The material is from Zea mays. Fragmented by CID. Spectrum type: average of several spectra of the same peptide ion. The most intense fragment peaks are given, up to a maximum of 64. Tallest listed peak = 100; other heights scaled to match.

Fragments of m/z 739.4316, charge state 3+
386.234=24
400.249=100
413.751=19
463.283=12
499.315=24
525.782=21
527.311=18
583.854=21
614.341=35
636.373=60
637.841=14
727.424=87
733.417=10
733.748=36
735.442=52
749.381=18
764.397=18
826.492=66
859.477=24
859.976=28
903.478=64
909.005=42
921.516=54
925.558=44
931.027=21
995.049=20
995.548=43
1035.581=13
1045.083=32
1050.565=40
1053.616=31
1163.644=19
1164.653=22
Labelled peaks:
ion	m/z
y4	400.249
y5	499.315
y6	636.373
y7	735.442
y8	921.516
y9	1050.565
y9++	525.782
y10	1163.644
y18++	995.049
b6	614.341
b7	727.424
b8	826.492
b8++	413.751
b9	925.558
b9++	463.283
b10	1053.616
b10++	527.311
b11++	583.854
b15++	859.477
b16++	909.005
b19++	1035.581
y11-NH3++	637.841
prec-H2O+++	733.417
prec-NH3+++	733.748
b15++ isotope	859.976
y18++ isotope	995.548
y10 isotope	1164.653
ID: KVESGLIVVQLEWVHVPGVK
ID confidence: firm
Mods: none
Elemental formula: C104H170N26O27
Share of listed intensity explained: 84%
Order not shown by the fragments: K1-V2, E3-L6, P17-V19